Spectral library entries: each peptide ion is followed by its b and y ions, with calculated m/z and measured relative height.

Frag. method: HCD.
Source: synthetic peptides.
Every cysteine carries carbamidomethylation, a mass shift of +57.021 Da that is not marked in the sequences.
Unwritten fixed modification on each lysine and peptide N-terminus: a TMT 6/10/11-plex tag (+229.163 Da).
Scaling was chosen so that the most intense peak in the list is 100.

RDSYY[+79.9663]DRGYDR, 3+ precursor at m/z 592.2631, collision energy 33
(175.1190, 100) (y_1)
(251.1528, 12) (b_2^2)
(290.1459, 2) (y_2)
(294.6688, 3) (b_3^2)
(333.6695, 41) (y_5^2)
(376.2004, 1) (b_4^2)
(386.2713, 10) (b_1)
(391.1830, 3) (y_6^2)
(453.2092, 1) (y_3)
(497.7153, 2) (b_5^2)
(501.2982, 32) (b_2)
(510.2307, 10) (y_4)
(512.6978, 2) (y_7^2)
(555.2288, 7) (b_6^2)
(594.2295, 2) (y_8^2)
(633.2793, 4) (b_7^2)
(637.7455, 41) (y_9^2)
(695.2590, 4) (y_10^2)
(800.8351, 27) (b_10^2)
(1109.4502, 4) (b_6)

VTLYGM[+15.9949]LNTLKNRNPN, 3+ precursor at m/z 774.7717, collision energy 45
(133.0608, 6) (y_1)
(230.1135, 42) (y_2)
(329.2386, 95) (b_1)
(344.1565, 4) (y_3)
(430.2863, 100) (b_2)
(486.2828, 2) (y_6^2)
(500.2576, 12) (y_4)
(542.8249, 13) (y_7^2)
(543.3704, 82) (b_3)
(593.3487, 4) (y_8^2)
(614.3005, 12) (y_5)
(650.3702, 3) (y_9^2)
(706.4337, 31) (b_4)
(706.9122, 2) (y_10^2)
(763.4551, 60) (b_5)
(910.4905, 5) (b_6)
(971.5584, 5) (y_6)
(1084.6425, 4) (y_7)
(1185.6902, 3) (y_8)

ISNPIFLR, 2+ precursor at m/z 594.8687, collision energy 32
(175.1190, 81) (y_1)
(288.2030, 7) (y_2)
(343.2543, 41) (b_1)
(430.2863, 15) (b_2)
(435.2714, 7) (y_3)
(544.3292, 100) (b_3)
(641.3820, 11) (b_4)
(645.4083, 28) (y_5)
(754.4661, 63) (b_5)
(759.4512, 13) (y_6)
(846.4832, 78) (y_7)
(901.5345, 56) (b_6)
(1014.6185, 30) (b_7)

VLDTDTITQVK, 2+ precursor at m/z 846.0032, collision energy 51
(329.2386, 100) (b_1)
(376.2757, 31) (y_1)
(442.3227, 26) (b_2)
(475.3441, 10) (y_2)
(557.3496, 57) (b_3)
(603.4027, 2) (y_3)
(658.3973, 6) (b_4)
(704.4504, 2) (y_4)
(773.4243, 41) (b_5)
(874.4719, 5) (b_6)

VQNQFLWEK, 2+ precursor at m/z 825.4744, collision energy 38
(329.2386, 98) (b_1)
(376.2757, 100) (y_1)
(457.2972, 55) (b_2)
(505.3183, 63) (y_2)
(571.3401, 37) (b_3)
(691.3976, 77) (y_3)
(699.3987, 62) (b_4)
(804.4817, 43) (y_4)
(846.4671, 62) (b_5)
(951.5501, 21) (y_5)
(959.5512, 49) (b_6)
(1079.6086, 7) (y_6)
(1145.6305, 13) (b_7)
(1193.6516, 9) (y_7)
(1274.6731, 8) (b_8)
(1321.7102, 11) (y_8)

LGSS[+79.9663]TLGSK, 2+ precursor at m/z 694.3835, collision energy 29
(343.2543, 100) (b_1)
(376.2757, 99) (y_1)
(400.2757, 44) (b_2)
(463.3078, 28) (y_2)
(487.3078, 32) (b_3)
(520.3292, 78) (y_3)
(633.4133, 37) (y_4)
(734.4610, 79) (y_5)
(1045.5128, 13) (y_8)

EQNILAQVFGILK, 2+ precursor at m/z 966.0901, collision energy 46
(359.2128, 48) (b_1)
(376.2757, 32) (y_1)
(487.2714, 46) (b_2)
(489.3598, 22) (y_2)
(601.3143, 100) (b_3)
(602.4438, 4) (y_3)
(659.4653, 10) (y_4)
(714.3984, 48) (b_4)
(806.5338, 7) (y_5)
(827.4824, 30) (b_5)
(898.5195, 18) (b_6)
(905.6022, 2) (y_6)
(1026.5781, 9) (b_7)
(1125.6465, 2) (b_8)

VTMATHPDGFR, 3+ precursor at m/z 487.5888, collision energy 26
(175.1190, 4) (y_1)
(296.1479, 20) (y_5^2)
(329.2386, 2) (b_1)
(364.6774, 12) (y_6^2)
(379.2088, 16) (y_3)
(415.2012, 3) (y_7^2)
(430.2863, 2) (b_2)
(435.7389, 26) (b_6^2)
(450.7198, 1) (y_8^2)
(494.2358, 7) (y_4)
(541.7787, 6) (b_8^2)
(561.3268, 5) (b_3)
(566.7639, 2) (y_10^2)
(591.2885, 100) (y_5)
(632.3639, 15) (b_4)
(643.8237, 2) (b_10^2)
(728.3475, 5) (y_6)
(733.4116, 54) (b_5)
(829.3951, 1) (y_7)
(870.4705, 4) (b_6)

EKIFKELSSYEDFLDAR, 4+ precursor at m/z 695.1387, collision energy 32
(175.1190, 4) (y_1)
(246.1561, 100) (y_2)
(358.7390, 2) (b_2^2)
(361.1830, 2) (y_3)
(415.2810, 2) (b_3^2)
(474.2671, 1) (y_4)
(488.3127, 6) (b_6^3)
(488.8152, 1) (b_4^2)
(526.0074, 6) (b_7^3)
(555.0181, 5) (b_8^3)
(584.0288, 4) (b_9^3)
(621.3355, 8) (y_5)
(638.3832, 4) (b_10^3)
(681.3974, 10) (b_11^3)
(719.7397, 28) (b_12^3)
(731.9655, 1) (b_6^2)
(736.3624, 2) (y_6)
(768.7625, 7) (b_13^3)
(788.5075, 1) (b_7^2)
(806.4572, 2) (b_14^3)
(807.1140, 2) (y_16^3)
(844.7996, 45) (b_15^3)
(865.4050, 1) (y_7)
(1079.1060, 2) (b_12^2)

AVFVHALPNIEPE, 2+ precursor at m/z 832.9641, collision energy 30
(148.0604, 7) (y_1)
(245.1132, 70) (y_2)
(301.2073, 2) (b_1)
(374.1558, 3) (y_3)
(400.2757, 5) (b_2)
(427.7579, 67) (b_6^2)
(484.3000, 54) (b_7^2)
(532.8264, 5) (b_8^2)
(547.3442, 10) (b_3)
(589.8478, 51) (b_9^2)
(646.3898, 67) (b_10^2)
(698.3356, 19) (y_6)
(710.9111, 100) (b_11^2)
(759.4375, 3) (b_12^2)
(783.4715, 25) (b_5)
(811.4196, 2) (y_7)
(854.5086, 47) (b_6)
(967.5927, 74) (b_7)
(1178.6884, 2) (b_9)
(1291.7725, 3) (b_10)
(1420.8149, 7) (b_11)

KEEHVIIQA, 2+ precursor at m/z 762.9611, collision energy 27
(218.1135, 5) (y_2)
(331.1976, 4) (y_3)
(444.2816, 1) (y_4)
(491.7897, 10) (b_4^2)
(541.3240, 44) (b_5^2)
(597.8660, 84) (b_6^2)
(654.4080, 100) (b_7^2)
(680.4090, 1) (y_6)
(716.4707, 3) (b_2)
(718.4373, 71) (b_8^2)
(845.5133, 2) (b_3)
(982.5722, 2) (b_4)
(1081.6406, 3) (b_5)
(1194.7247, 4) (b_6)
(1307.8087, 2) (b_7)

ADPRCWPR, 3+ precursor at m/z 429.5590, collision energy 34
(175.1190, 13) (y_1)
(272.1717, 8) (y_2)
(301.2073, 16) (b_1)
(387.6950, 4) (y_5^2)
(416.2343, 100) (b_2)
(436.2214, 93) (y_6^2)
(458.2510, 5) (y_3)
(618.2817, 19) (y_4)

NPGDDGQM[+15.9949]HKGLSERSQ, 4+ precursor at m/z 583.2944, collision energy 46
(147.0764, 6) (y_1)
(234.1084, 4) (y_2)
(344.2131, 100) (b_1)
(390.2096, 8) (y_3)
(424.2404, 5) (y_9^3)
(441.2659, 4) (b_2)
(498.2874, 15) (b_3)
(519.2521, 4) (y_4)
(567.3275, 31) (y_8^2)
(606.2842, 15) (y_5)
(613.3143, 30) (b_4)
(635.8569, 19) (y_9^2)
(719.3682, 5) (y_6)
(728.3412, 21) (b_5)
(776.3897, 31) (y_7)
(785.3627, 13) (b_6)
(913.4213, 11) (b_7)

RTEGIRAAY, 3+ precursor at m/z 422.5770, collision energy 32
(182.0812, 100) (y_1)
(193.6393, 28) (b_1^2)
(244.1631, 9) (b_2^2)
(253.1183, 21) (y_2)
(308.6844, 32) (b_3^2)
(337.1952, 15) (b_4^2)
(393.7372, 28) (b_5^2)
(471.7878, 4) (b_6^2)
(480.2565, 28) (y_4)
(593.3406, 21) (y_5)
(650.3621, 100) (y_6)
(673.3831, 4) (b_4)
(779.4046, 28) (y_7)
(880.4523, 19) (y_8)